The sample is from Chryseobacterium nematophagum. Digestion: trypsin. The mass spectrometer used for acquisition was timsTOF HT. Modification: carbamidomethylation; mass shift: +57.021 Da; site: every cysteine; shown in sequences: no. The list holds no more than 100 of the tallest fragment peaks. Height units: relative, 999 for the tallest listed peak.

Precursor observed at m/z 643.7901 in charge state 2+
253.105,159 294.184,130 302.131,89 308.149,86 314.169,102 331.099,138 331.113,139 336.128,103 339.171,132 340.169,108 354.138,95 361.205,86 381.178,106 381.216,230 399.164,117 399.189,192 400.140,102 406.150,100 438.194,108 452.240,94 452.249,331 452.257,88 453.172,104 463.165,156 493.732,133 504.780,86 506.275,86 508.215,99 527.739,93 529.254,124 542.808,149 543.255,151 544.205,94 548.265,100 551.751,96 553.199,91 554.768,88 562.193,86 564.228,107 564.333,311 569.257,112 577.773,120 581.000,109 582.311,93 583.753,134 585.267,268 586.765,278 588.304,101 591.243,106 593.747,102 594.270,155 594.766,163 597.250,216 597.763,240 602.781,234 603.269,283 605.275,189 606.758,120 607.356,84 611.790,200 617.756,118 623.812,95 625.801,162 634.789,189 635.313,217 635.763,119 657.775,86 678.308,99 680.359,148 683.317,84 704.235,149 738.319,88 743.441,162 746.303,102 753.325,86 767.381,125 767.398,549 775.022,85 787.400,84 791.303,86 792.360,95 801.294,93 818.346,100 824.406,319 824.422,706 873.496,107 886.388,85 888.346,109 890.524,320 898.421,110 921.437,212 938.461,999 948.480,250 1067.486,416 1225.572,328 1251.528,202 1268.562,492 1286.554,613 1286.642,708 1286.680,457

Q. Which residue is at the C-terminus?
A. Residue: lysine (K).

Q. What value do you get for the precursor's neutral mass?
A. 1285.566 Da, i.e. (m/z − 1.00728) × 2.

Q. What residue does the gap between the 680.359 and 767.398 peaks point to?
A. The two peaks differ by 87.039; this matches serine (S), residue mass 87.032.

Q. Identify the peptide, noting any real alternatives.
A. GGSM(+15.99)NGSDLASFK
Match confidence: 0.99
Lower-ranked matches: none in contention

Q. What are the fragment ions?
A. y_9 = 938.461, y_8 = 824.422, y_7 = 767.398, y_10-H2O = 1067.486, y_4 = 452.249, y_11²⁺ = 586.765, y_3 = 381.216, y_9-NH3 = 921.437, p-CH4SO²⁺ = 611.790, p-H2O²⁺ = 634.789, b_5 = 463.165, y_10²⁺ = 543.255, b_8-H2O = 704.235, y_6 = 680.359, b_4-H2O = 331.113, y_2 = 294.184, y_11-H2O²⁺ = 577.773, y_12-NH3²⁺ = 606.758, b_5-CH4SO = 399.164, b_10-H2O = 888.346, y_11-CH4SO²⁺ = 554.768

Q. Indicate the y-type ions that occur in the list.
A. y2, y3, y4, y6, y7, y8, y9, y10 and y11.

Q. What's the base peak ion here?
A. The m/z 938.461 peak is y_9, meaning the last 9 residues (NGSDLASFK), charge 1+.